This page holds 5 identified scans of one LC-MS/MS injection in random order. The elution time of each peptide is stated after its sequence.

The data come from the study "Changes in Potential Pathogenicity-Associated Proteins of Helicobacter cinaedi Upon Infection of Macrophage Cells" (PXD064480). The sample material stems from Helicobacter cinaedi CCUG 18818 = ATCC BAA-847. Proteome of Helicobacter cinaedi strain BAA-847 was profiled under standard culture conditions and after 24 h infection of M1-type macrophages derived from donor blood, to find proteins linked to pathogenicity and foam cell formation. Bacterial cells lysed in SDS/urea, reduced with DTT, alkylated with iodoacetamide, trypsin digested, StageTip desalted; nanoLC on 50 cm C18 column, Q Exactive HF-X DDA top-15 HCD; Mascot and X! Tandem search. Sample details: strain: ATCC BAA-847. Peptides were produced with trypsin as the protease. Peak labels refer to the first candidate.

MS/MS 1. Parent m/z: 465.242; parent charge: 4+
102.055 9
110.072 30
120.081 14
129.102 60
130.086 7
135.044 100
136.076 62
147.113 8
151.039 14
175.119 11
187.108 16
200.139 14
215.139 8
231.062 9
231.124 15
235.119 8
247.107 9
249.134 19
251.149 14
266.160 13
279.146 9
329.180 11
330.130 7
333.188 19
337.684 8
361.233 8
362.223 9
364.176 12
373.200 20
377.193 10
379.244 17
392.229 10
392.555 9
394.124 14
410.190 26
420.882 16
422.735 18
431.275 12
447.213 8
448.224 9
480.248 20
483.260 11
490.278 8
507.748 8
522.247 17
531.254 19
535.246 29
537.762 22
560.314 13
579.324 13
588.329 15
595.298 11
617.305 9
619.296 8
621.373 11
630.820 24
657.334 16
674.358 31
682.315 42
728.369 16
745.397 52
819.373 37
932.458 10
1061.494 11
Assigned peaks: 147.113: y1 +K, 431.275: y3 +QR, 560.314: y4 +E, 674.358: y5 +N, 337.684: y5^2, 745.397: y6 +A, 373.200: y6^2, 249.134: y6^3, 422.735: y7^2 +V, 480.248: y8^2 +D, 537.762: y9^2 +D, 619.296: y10^2 +Y, 266.160: b2 +KH, 379.244: b3 +L, 621.373: b5 +LE, 507.748: b8^2 +YDD, 129.102: y1-H2O, 130.086: y1-NH3, 657.334: y5-NH3, 728.369: y6-NH3, 361.233: b3-H2O, 362.223: b3-NH3, 330.130: DDV internal, 394.124: YDD internal, 102.055: E immonium, 110.072: H immonium, 136.076: Y immonium
Plausible peptides:
  KHLLEYDDVANEQRK - 0.99
Eluted at 42.7 min

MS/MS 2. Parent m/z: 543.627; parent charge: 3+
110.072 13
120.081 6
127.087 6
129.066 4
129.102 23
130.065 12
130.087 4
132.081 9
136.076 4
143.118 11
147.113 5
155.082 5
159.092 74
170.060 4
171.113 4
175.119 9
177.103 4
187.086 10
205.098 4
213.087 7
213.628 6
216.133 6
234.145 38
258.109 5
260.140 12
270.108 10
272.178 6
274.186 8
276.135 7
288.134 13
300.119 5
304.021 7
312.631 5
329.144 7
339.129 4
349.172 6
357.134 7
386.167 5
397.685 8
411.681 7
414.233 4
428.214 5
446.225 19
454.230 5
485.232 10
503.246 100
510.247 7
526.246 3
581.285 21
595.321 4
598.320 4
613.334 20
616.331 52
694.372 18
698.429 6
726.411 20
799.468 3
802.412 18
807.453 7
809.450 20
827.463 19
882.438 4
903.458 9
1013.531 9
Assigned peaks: 147.113: y1 +K, 234.145: y2 +S, 349.172: y3 +D, 446.225: y4 +P, 503.246: y5 +G, 616.331: y6 +I, 802.412: y7 +W, 903.458: y8 +T, 613.334: b6, 726.411: b7 +I, 827.463: b8 +T, 414.233: b8^2, 129.102: y1-H2O, 130.087: y1-NH3, 216.133: y2-H2O, 428.214: y4-H2O, 485.232: y5-H2O, 598.320: y6-H2O, 595.321: b6-H2O, 809.450: b8-H2O, 799.468: a8, 127.087: GP-CO internal, 129.066: AG internal, 155.082: GP internal, 213.087: PD internal, 258.109: QE internal, 260.140: TW-CO internal, 270.108: GPD internal, 288.134: TW internal, 300.119: PDS internal, 329.144: QEA internal, 386.167: QEAG internal, 159.092: W immonium
Plausible peptides:
  KVQEAGITWIGPDSK - 0.99
Looks chimeric with: GIHTM[Oxidation]EHLIAGFMR (3+, m/z 543.61): 171.113: b2, 175.119: y1, 510.247: y4, 581.285: y5, 694.372: y6, 807.453: y7
Eluted at 70.9 min

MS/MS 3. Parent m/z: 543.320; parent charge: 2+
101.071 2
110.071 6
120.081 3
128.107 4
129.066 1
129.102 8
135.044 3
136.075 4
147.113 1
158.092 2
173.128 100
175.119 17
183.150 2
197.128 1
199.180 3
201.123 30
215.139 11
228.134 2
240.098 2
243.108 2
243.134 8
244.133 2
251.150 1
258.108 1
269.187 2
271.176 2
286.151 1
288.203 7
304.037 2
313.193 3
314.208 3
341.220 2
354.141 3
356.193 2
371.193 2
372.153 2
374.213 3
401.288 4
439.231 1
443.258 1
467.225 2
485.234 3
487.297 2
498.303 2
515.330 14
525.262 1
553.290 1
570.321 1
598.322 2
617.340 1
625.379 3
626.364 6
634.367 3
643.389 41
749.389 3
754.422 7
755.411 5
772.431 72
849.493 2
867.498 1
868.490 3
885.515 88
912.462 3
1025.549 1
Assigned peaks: 175.119: y1 +R, 288.203: y2 +L, 401.288: y3 +L, 515.330: y4 +N, 643.389: y5 +Q, 772.431: y6 +E, 885.515: y7 +I, 201.123: b2 +SI, 314.208: b3 +I, 158.092: y1-NH3, 271.176: y2-NH3, 498.303: y4-NH3, 626.364: y5-NH3, 754.422: y6-H2O, 755.411: y6-NH3, 867.498: y7-H2O, 868.490: y7-NH3, 173.128: a2, 215.139: IE-CO internal, 228.134: NL internal, 240.098: EQ-H2O internal, 243.108: QN internal, 243.134: IE internal, 258.108: EQ internal, 341.220: NLL internal, 354.141: EQN-H2O internal, 356.193: QNL internal, 371.193: IEQ internal, 372.153: EQN internal, 485.234: IEQN internal, 101.071: Q immonium
Plausible peptides:
  SIIEQNLLR - 0.99
Eluted at 80.3 min

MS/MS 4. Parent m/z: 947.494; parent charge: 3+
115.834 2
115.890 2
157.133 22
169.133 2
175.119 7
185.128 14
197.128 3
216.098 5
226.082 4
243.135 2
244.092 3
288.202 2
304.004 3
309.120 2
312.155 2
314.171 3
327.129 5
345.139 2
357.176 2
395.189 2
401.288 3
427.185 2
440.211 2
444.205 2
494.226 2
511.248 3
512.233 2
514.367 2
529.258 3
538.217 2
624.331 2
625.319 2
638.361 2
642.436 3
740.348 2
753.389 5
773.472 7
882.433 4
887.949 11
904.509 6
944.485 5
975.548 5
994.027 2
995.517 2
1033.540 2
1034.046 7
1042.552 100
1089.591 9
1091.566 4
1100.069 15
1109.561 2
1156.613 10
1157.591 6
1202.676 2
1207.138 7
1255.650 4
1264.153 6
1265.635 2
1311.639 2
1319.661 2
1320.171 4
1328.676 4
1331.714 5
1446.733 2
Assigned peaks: 175.119: y1 +R, 288.202: y2 +I, 401.288: y3 +L, 514.367: y4 +I, 642.436: y5 +Q, 773.472: y6 +M, 904.509: y7 +M, 975.548: y8 +A, 1089.591: y9 +N, 1202.676: y10 +I, 1331.714: y11 +E, 1446.733: y12 +D, 887.949: y15^2 +GRD, 944.485: y16^2 +I, 994.027: y17^2 +V, 1042.552: y18^2 +P, 1100.069: y19^2 +D, 1156.613: y20^2 +L, 1207.138: y21^2 +T, 1264.153: y22^2 +N, 1328.676: y23^2 +E, 185.128: b2 +AL, 314.171: b3 +E, 529.258: b5 +NT, 1033.540: y18-H2O^2, 1034.046: y18-NH3^2, 1255.650: y22-NH3^2, 1319.661: y23-H2O^2, 1320.171: y23-NH3^2, 511.248: b5-H2O, 512.233: b5-NH3, 624.331: b6-H2O, 625.319: b6-NH3, 740.348: b7-NH3, 157.133: a2, 169.133: PV-CO internal, 197.128: PV internal, 216.098: NT internal, 226.082: EN-H2O internal, 243.135: LE internal, 244.092: EN internal, 312.155: DPV internal, 327.129: ENT-H2O internal, 345.139: ENT internal, 357.176: LEN internal, 638.361: PVIGRD internal
Plausible peptides:
  ALENTLDPVIGRDDEINAMMQILIR - 0.99
Eluted at 124.0 min

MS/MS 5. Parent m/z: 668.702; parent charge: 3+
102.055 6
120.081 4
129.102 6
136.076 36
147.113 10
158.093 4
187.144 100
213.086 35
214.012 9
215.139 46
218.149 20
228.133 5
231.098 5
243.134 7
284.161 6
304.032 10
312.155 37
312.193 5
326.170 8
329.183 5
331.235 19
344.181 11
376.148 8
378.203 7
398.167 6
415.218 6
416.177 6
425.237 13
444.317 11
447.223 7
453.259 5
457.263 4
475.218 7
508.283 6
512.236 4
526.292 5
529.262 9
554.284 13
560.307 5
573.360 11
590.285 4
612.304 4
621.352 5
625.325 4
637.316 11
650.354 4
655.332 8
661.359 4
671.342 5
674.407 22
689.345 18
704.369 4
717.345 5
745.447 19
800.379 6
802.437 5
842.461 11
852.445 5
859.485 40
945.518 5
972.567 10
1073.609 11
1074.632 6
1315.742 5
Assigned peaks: 147.113: y1 +K, 218.149: y2 +A, 331.235: y3 +L, 444.317: y4 +I, 573.360: y5 +E, 674.407: y6 +T, 745.447: y7 +A, 859.485: y8 +N, 972.567: y9 +L, 1073.609: y10 +T, 1315.742: y12 +LE, 215.139: b2 +TL, 378.203: b3 +Y, 590.285: b5 +PD, 689.345: b6 +V, 802.437: b7 +L, 129.102: y1-H2O, 842.461: y8-NH3, 671.342: b6-H2O, 187.144: a2, 661.359: a6, 213.086: PD internal, 228.133: LN internal, 231.098: ET internal, 243.134: LE internal, 312.155: PDV internal, 326.170: LET-H2O internal, 329.183: TLN internal, 344.181: LET internal, 376.148: YPD internal, 415.218: ATEI internal, 416.177: NATE internal, 425.237: PDVL internal, 457.263: LETL internal, 475.218: YPDV internal, 554.284: PDVLE internal, 655.332: PDVLET internal, 102.055: E immonium, 136.076: Y immonium
Plausible peptides:
  TLYPDVLETLNATEILAK - 0.99
Eluted at 121.9 min